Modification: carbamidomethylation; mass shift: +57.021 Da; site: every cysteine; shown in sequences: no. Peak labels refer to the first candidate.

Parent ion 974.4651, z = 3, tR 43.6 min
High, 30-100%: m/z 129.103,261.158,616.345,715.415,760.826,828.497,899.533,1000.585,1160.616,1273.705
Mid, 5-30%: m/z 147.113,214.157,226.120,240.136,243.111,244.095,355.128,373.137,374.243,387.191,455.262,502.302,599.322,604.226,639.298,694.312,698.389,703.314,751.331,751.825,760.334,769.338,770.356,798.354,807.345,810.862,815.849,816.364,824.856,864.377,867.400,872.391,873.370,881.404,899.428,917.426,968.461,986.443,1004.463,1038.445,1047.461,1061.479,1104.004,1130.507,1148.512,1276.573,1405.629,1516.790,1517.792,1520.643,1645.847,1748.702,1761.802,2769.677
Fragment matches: y(1)-H2O = 129.103, y(1) = 147.113, b(2)-H2O = 240.136, int(NQ) = 243.111, int(DQ) = 244.095, y(2) = 261.158, int(QED-H2O) = 355.128, int(QED) = 373.137, y(3) = 374.243, b(3) = 387.191, int(LVNQ) = 455.262, y(4) = 502.302, y(5)-NH3 = 599.322, y(5) = 616.345, b(13)-H2O^2 = 694.312, y(6)-NH3 = 698.389, b(13)^2 = 703.314, y(6) = 715.415, b(14)-H2O^2 = 751.825, b(14)^2 = 760.826, b(15)-H2O^2 = 815.849, b(15)^2 = 824.856, y(7) = 828.497, b(16)-H2O^2 = 872.391, b(16)^2 = 881.404, b(8)-H2O = 899.428, y(8) = 899.533, b(8) = 917.426, precursor-H2O^3 = 968.461, b(9)-H2O = 986.443, y(9) = 1000.585, b(9) = 1004.463, b(19)-H2O^2 = 1038.445, b(19)^2 = 1047.461, b(10) = 1061.479, b(20)^2 = 1104.004, b(11)-H2O = 1130.507, b(11) = 1148.512, y(10) = 1160.616, y(11) = 1273.705, b(12) = 1276.573, b(13) = 1405.629, y(13) = 1516.790, y(13) M+1 = 1517.792, b(14) = 1520.643, y(14) = 1645.847, b(16) = 1761.802
First choice: EKEKDGETSGSQEDQLCTALVNQLNK
Reliability: 0.99
Chemical formula: C118H197N35O49S; Monoisotopic mass: 2920.3720 Da; Precursor error: +0.5 ppm; Observed mass: 2920.373 Da; Stretches of unproven order: E1-E3, K4-T8

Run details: Digestion: trypsin. Instrument: Orbitrap Exploris 480, HCD.